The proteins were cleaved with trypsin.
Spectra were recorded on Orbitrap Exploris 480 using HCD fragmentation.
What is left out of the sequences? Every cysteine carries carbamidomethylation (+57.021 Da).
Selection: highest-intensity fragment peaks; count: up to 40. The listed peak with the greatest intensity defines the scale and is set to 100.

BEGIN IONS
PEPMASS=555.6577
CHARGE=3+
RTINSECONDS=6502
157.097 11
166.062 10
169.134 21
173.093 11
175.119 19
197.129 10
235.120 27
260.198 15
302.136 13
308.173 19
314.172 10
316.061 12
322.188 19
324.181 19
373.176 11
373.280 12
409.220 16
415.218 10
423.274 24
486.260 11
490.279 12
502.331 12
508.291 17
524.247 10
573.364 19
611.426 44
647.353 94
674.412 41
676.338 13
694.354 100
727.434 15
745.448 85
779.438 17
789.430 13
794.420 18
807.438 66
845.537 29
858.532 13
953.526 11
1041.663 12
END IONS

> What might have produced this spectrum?
VAHTVADIIATAELLK [0.99]

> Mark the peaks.
260.198 y(2) | 373.280 y(3) | 573.364 y(5) | 674.412 y(6) | 745.448 y(7) | 858.532 y(8) | 308.173 b(3) | 409.220 b(4) | 508.291 b(5) | 694.354 b(7) | 807.438 b(8) | 727.434 y(7)-H2O | 490.279 b(5)-H2O | 676.338 b(7)-H2O | 789.430 b(8)-H2O | 779.438 a(8) | 173.093 int(AT) | 302.136 int(TAE) | 314.172 int(AEL) | 373.176 int(ATAE) | 415.218 int(TAEL)

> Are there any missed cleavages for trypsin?
No site was missed.

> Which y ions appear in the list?
y2, y3, y5, y6, y7 and y8.

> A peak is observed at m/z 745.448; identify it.
You are looking at y(7) at m/z 745.448, which corresponds to the last 7 residues (ATAELLK), charge 1+.

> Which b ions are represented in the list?
b3, b4, b5, b7 and b8.